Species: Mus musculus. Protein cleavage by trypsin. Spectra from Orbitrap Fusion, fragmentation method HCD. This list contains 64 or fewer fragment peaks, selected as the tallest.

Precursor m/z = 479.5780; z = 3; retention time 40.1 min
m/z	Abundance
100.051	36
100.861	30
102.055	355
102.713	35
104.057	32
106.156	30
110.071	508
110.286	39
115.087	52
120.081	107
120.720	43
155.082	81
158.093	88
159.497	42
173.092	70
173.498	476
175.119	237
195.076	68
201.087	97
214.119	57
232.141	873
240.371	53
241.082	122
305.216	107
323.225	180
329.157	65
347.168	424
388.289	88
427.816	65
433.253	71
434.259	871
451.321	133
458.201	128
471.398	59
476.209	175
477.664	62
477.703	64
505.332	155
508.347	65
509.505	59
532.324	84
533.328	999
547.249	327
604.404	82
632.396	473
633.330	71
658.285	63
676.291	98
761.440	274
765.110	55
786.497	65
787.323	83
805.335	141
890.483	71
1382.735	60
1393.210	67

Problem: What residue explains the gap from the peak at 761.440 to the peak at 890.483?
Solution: Peak-to-peak difference 129.043; matches glutamate (E), residue mass 129.043.

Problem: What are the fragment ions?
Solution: immonium E = 102.06 | y1-NH3 = 158.09 | internal EA-CO = 173.09 | y1 = 175.12 | internal EA = 201.09 | y2 = 232.14 | intact tag = 305.22 | y3-H2O = 329.16 | y3 = 347.17 | b1 = 434.26 | y4-H2O = 458.20 | y4 = 476.21 | a2 = 505.33 | b2 = 533.33 | y5 = 547.25 | a3 = 604.40 | b3 = 632.40 | y6-H2O = 658.29 | y6 = 676.29 | b4 = 761.44 | y7-H2O = 787.32 | y7 = 805.34 | b5 = 890.48

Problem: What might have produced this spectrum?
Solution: (tmtpro)-EVVEEAEN(deam)GR
Match confidence: 0.99
Close rivals: none found

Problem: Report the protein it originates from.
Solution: Prothymosin alpha (Ptma, P26350), residues 22 to 31.